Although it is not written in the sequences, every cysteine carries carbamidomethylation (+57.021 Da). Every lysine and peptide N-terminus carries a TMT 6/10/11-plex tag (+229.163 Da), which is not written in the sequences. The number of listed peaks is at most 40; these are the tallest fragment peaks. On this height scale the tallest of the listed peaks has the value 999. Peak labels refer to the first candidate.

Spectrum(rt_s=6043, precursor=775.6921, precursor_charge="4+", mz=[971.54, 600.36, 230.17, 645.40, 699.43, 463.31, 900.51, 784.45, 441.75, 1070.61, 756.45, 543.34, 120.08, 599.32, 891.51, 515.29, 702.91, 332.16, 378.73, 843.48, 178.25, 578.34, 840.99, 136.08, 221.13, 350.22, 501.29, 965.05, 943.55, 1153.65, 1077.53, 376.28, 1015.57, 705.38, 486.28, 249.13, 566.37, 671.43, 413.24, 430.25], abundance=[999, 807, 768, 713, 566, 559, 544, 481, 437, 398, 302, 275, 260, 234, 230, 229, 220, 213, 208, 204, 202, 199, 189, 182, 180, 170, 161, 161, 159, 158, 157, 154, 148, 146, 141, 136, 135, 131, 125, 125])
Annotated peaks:
| m/z | ion |
|---|---|
| 971.54 | b9 |
| 600.36 | b4 |
| 230.17 | intact tag |
| 645.40 | y8^2 |
| 699.43 | b5 |
| 463.31 | y2 |
| 900.51 | b8 |
| 784.45 | y10^2 |
| 1070.61 | b10 |
| 756.45 | b6 |
| 543.34 | b3 |
| 120.08 | imm(F) |
| 891.51 | y12^2 |
| 702.91 | y9^2 |
| 378.73 | y5-H2O^2 |
| 843.48 | b7 |
| 578.34 | y3 |
| 840.99 | y11^2 |
| 136.08 | imm(Y) |
| 221.13 | internal TF-CO |
| 965.05 | y13^2 |
| 943.55 | a9 |
| 1153.65 | b11-H2O |
| 376.28 | y1 |
| 1015.57 | y14^2 |
| 249.13 | internal TF |
| 566.37 | y6^2 |
| 671.43 | a5 |
| 430.25 | b2 |
First choice: EALGVGSGAVTFTLYDGTKPVDSK
Match confidence: 99%
Modifications: only the fixed ones
Molecular formula: C131[13C]12H230N29[15N]3O43
Monoisotopic mass: 3098.7108 Da
Share of listed intensity explained: 81%
Cleavages seen: 19 of 23
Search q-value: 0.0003
From protein: Putative cell wall binding repeat 2-containing protein (Dhaf_4483, B8FWI6)
Residues: 849-872
Organism: Desulfitobacterium hafniense
Measured neutral mass: 3098.739 Da
Peptide ends: one end was not made by the enzyme
Order taken from the database: E1-A2, G17-T18, K19-V21

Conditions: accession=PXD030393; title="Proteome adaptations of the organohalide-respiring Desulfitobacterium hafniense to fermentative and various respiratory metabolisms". The material is from Desulfitobacterium hafniense DCB-2. Sample conditions: strain: DCB-2; material: cells; extract: OFF-Gel peptide fraction; fraction: 02. Peptides were generated by digestion with trypsin. Spectra were recorded on Orbitrap Fusion Lumos using HCD fragmentation.